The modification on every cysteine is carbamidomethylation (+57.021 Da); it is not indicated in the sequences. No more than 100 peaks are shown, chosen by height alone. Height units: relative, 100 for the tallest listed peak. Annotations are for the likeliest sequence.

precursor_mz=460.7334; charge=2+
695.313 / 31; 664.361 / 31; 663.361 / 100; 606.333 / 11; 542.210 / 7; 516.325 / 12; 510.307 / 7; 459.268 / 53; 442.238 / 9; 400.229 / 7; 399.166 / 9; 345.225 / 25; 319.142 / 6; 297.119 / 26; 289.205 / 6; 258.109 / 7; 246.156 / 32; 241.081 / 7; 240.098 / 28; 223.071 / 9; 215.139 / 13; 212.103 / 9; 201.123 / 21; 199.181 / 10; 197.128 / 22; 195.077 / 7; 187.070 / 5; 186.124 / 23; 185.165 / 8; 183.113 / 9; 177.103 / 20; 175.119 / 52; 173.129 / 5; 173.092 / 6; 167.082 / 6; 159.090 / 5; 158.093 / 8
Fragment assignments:
175.119,y1 +R
246.156,y2 +A
345.225,y3 +V
606.333,y5 +FN
663.361,y6 +G
258.109,b2 +EQ
158.093,y1-NH3
442.238,y4-NH3
240.098,b2-H2O
241.081,b2-NH3
297.119,b3-H2O
319.142,internal-GFN
664.361,y6 M+1
Candidate peptides:
1. EQGFNVAR [99%]
Calculated mass: 919.4512 Da
Mass error: +1.2 ppm
Measured neutral mass: 919.452 Da
Order taken from the database: E1-Q2, F4-N5

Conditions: The digesting enzyme was trypsin. MS instrument: Q Exactive.